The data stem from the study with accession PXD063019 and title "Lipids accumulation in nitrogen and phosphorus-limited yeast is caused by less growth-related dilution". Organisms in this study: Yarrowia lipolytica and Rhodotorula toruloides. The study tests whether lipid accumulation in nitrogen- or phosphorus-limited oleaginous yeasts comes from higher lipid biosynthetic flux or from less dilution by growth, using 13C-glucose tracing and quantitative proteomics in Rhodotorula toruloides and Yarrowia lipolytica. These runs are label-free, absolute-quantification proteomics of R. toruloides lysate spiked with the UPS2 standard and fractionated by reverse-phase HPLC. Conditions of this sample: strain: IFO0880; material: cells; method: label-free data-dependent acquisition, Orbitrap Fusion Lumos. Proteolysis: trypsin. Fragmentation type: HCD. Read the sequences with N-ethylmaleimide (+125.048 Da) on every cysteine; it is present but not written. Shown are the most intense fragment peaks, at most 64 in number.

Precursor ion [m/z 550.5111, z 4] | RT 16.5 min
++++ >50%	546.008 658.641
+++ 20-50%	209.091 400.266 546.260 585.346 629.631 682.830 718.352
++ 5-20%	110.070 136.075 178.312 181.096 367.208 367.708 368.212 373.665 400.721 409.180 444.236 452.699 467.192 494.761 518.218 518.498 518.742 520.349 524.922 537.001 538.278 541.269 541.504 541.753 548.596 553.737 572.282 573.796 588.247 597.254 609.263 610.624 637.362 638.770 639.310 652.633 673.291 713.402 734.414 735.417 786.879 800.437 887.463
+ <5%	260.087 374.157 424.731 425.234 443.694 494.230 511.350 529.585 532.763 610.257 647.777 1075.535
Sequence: QPSGDAAHASMASTSSQGQPRK
Certainty: 99%
Modifications: none; Calculated monoisotopic mass: 2198.0134 Da; Mass error: +0.8 ppm; Cleavages seen: 18 of 21; Organism: Rhodotorula toruloides; Stretches of unproven order: G18-Q19, P20-K22
Fragment annotation: p-H2O 4+ = 546.008, y20 3+ = 658.641, p-NH3 4+ = 546.260, y5 = 585.346, y14 2+ = 718.352, b2-NH3 = 209.091, y19 3+ = 629.631, y13 2+ = 682.830, y3 = 400.266, b8-H2O 2+ = 373.665, y15 3+ = 524.922, y18 3+ = 610.624, y11 2+ = 573.796, b7-H2O = 609.263, y7 = 800.437, y17 3+ = 572.282, y10 2+ = 538.278, y8 = 887.463, y8 2+ = 444.236, b12-H2O 2+ = 553.737, y6 = 713.402, imm. H = 110.070, y15 2+ = 786.879, y12 2+ = 639.310, y21 4+ = 518.498, y9 2+ = 494.761, b10-H2O 2+ = 452.699, y7 2+ = 400.721, b11-H2O 2+ = 518.218, b13-H2O 2+ = 597.254, b5-H2O = 467.192, b9-H2O 2+ = 409.180, y16 3+ = 548.596, b14-H2O 2+ = 647.777, y20 4+ = 494.230, internal-SGD = 260.087, b8-NH3 2+ = 374.157, y10 = 1075.535